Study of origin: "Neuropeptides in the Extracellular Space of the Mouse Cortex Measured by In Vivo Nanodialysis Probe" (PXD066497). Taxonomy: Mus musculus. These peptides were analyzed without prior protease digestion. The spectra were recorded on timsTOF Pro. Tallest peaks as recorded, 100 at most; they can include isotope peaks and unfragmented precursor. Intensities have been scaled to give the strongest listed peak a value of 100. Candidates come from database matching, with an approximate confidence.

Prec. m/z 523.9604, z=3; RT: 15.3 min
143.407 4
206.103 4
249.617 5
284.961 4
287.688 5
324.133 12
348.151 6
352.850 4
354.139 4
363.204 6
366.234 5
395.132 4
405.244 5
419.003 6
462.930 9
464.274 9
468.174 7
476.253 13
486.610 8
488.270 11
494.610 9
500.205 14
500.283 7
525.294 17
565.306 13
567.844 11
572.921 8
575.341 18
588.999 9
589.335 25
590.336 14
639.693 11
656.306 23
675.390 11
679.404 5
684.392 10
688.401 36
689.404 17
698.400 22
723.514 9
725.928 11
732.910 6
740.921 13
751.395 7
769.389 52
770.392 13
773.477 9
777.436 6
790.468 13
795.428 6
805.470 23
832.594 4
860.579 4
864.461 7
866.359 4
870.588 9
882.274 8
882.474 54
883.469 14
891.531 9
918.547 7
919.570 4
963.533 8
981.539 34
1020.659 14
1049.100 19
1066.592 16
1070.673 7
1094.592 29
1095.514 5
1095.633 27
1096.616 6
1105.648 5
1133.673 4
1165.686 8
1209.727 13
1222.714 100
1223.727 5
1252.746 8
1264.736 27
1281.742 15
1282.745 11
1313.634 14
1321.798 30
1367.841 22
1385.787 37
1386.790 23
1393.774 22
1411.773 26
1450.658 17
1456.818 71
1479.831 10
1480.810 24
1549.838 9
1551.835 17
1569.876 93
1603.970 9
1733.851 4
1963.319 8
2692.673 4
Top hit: [Acetyl]-AAYKLVLIRHGESA
Probability correct: 99%
Mods: acetylation on the N-terminus
Elemental formula: C71H116N20O20
Precursor error: -5.2 ppm
Cleavages seen: 12 of 13
Protein match: Phosphoglycerate mutase 1 (Pgam1, Q9DBJ1)
Position in protein: 2-15
Organism: Mus musculus
Annotation:
500.205 y5
656.306 y6
769.389 y7
882.474 y8
981.539 y9
1222.714 y11
1385.787 y12
1456.818 y13
348.151 b3
476.253 b4
589.335 b5
688.401 b6
1070.673 b9
1264.736 b11
1393.774 b12
1480.810 b13
740.921 b13(2+)
751.395 y7-H2O
864.461 y8-H2O
963.533 y9-H2O
684.392 y12-H2O(2+)
405.244 YKL internal
590.336 b5+i
689.404 b6+i
770.392 y7+i
1223.727 y11+i
1386.790 y12+i